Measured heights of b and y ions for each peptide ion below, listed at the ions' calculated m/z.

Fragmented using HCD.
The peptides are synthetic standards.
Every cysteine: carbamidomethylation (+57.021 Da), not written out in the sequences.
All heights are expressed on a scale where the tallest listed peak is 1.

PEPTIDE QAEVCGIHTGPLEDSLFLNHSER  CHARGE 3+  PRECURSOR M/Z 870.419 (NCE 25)
[
175.119	0.07 y1
200.103	0.29 b2
321.651	0.07 y5++
329.146	0.31 b3
391.194	0.07 y3
428.214	0.11 b4
451.728	0.26 y7++
528.253	0.09 y4
551.786	0.27 y9++
588.245	0.08 b5
609.299	0.11 y10++
642.295	0.32 y5
673.820	0.08 y11++
755.379	0.42 y6
807.400	0.13 y14++
854.404	0.08 b16++
857.923	0.29 y15++
902.448	0.42 y7
926.453	0.51 y16++
1011.506	0.54 y18++
1091.521	1.00 y19++
1102.564	0.09 y9
1141.055	0.29 y20++
1205.576	0.45 y21++
1217.591	0.10 y10
]

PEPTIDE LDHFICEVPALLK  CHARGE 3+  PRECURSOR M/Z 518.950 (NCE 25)
[
147.113	0.02 y1
260.197	0.03 y2
271.189	0.26 y5++
320.723	0.02 y6++
366.177	0.02 b3
373.281	0.03 y3
393.684	0.06 b6++
444.318	0.03 y4
458.205	0.18 b7++
465.260	0.04 y8++
507.739	0.07 b8++
513.246	0.06 b4
541.371	1.00 y5
556.266	0.01 b9++
626.330	0.11 b5
640.439	0.10 y6
663.866	0.01 y11++
721.379	0.02 y12++
769.482	0.11 y7
786.360	0.07 b6
915.403	0.40 b7
929.512	0.02 y8
1014.471	0.07 b8
]

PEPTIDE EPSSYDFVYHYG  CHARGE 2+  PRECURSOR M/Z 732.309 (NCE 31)
[
227.103	0.04 b2
239.103	0.12 y2
314.135	0.01 b3
376.162	1.00 y3
539.225	0.56 y4
564.230	0.01 b5
638.293	0.30 y5
667.788	0.07 y11++
679.257	0.01 b6
785.362	0.34 y6
900.389	0.56 y7
925.394	0.02 b8
1063.452	0.23 y8
1088.457	0.01 b9
1150.484	0.11 y9
1237.516	0.18 y10
1334.569	0.01 y11
]

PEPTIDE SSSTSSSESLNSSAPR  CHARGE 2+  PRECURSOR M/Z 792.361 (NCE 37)
[
175.071	0.37 b2
175.119	0.19 y1
272.172	0.66 y2
343.209	0.24 y3
430.241	0.21 y4
517.273	0.33 y5
631.316	0.65 y6
744.400	0.45 y7
831.432	0.85 y8
960.474	0.63 y9
1047.506	1.00 y10
1134.539	1.00 y11
1221.571	0.98 y12
1322.618	0.23 y13
]

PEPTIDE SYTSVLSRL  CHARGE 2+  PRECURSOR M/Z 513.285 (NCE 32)
[
132.102	0.02 y1
244.663	0.01 y4++
251.103	0.35 b2
288.203	0.03 y2
294.197	0.01 y5++
337.713	0.01 y6++
352.150	0.09 b3
375.235	0.26 y3
388.237	0.01 y7++
439.182	0.01 b4
447.738	0.02 b8++
488.319	0.64 y4
538.251	0.01 b5
587.388	0.35 y5
674.420	0.63 y6
775.467	1.00 y7
894.468	0.01 b8
938.531	0.01 y8
]

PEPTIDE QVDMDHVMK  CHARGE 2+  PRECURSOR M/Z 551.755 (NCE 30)
[
147.113	0.59 y1
228.134	0.13 b2
278.153	0.51 y2
343.161	0.02 b3
377.222	0.19 y3
380.678	0.18 y6++
438.191	0.26 y7++
478.702	0.03 b8++
514.281	0.33 y4
629.308	0.33 y5
726.288	0.03 b6
760.348	0.27 y6
825.356	0.03 b7
875.375	1.00 y7
974.443	0.14 y8
]

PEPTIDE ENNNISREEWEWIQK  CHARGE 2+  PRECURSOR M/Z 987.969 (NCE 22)
[
275.171	0.85 y2
388.255	0.49 y3
574.335	0.68 y4
701.305	0.40 b11++
794.345	0.58 b12++
850.887	0.32 b13++
866.426	0.23 y13++
889.457	0.45 y6
914.916	0.42 b14++
923.448	0.45 y14++
957.438	0.22 b8
1086.481	0.28 b9
1272.560	0.29 b10
1401.603	1.00 b11
1587.682	0.54 b12
1700.766	0.81 b13
1828.825	0.23 b14
]

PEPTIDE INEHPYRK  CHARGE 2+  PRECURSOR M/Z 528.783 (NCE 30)
[
147.113	0.49 y1
228.134	0.30 b2
303.214	0.09 y2
350.698	0.47 y5++
357.177	0.10 b3
415.219	0.16 y6++
472.241	0.60 y7++
494.236	0.24 b4
563.330	1.00 y4
700.389	0.43 y5
829.432	0.24 y6
943.474	0.10 y7
]

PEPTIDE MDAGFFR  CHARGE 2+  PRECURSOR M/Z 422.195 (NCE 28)
[
175.119	0.09 y1
247.075	0.40 b2
299.161	0.01 y5++
318.112	0.06 b3
322.187	0.07 y2
469.256	0.09 y3
526.277	0.39 y4
597.314	1.00 y5
712.341	0.99 y6
]

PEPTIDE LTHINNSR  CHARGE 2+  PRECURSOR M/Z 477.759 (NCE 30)
[
175.119	0.06 y1
215.139	0.04 b2
290.166	0.01 b5++
352.198	0.15 b3
370.694	1.00 y6++
376.194	0.04 y3
421.217	0.32 y7++
465.282	0.01 b4
490.237	0.42 y4
603.321	0.53 y5
740.380	0.24 y6
841.427	0.04 y7
]

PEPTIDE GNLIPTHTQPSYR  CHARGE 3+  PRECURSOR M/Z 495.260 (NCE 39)
[
172.072	1.00 b2
175.119	0.19 y1
261.637	0.02 y4++
285.156	0.37 b3
338.182	0.03 y2
376.190	0.01 y6++
398.240	0.01 b4
425.214	0.04 y3
444.720	0.49 y7++
495.244	0.14 y8++
522.267	0.58 y4
543.770	0.28 y9++
600.312	0.03 y10++
650.326	0.24 y5
751.373	0.59 y6
888.432	0.17 y7
989.480	0.10 y8
1086.533	0.08 y9
]

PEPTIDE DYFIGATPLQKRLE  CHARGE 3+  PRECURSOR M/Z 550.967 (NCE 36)
[
148.060	0.03 y1
279.098	0.73 b2
337.203	0.01 y5++
393.745	0.06 y6++
417.246	0.13 y3
426.166	0.12 b3
442.272	0.88 y7++
492.795	0.22 y8++
528.314	0.05 y9++
545.341	0.19 y4
556.825	0.43 y10++
613.367	0.16 y11++
673.399	0.35 y5
686.901	0.05 y12++
786.483	0.18 y6
883.536	1.00 y7
984.584	0.12 y8
1055.621	0.04 y9
1112.642	0.27 y10
1225.726	0.01 y11
]

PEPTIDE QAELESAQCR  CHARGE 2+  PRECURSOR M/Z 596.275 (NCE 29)
[
175.119	0.06 y1
200.103	0.18 b2
329.146	0.20 b3
335.150	0.09 y2
432.206	0.04 y7++
442.230	0.02 b4
463.208	0.15 y3
534.245	0.25 y4
621.277	1.00 y5
750.320	0.81 y6
863.404	0.46 y7
992.447	0.55 y8
1063.484	0.11 y9
]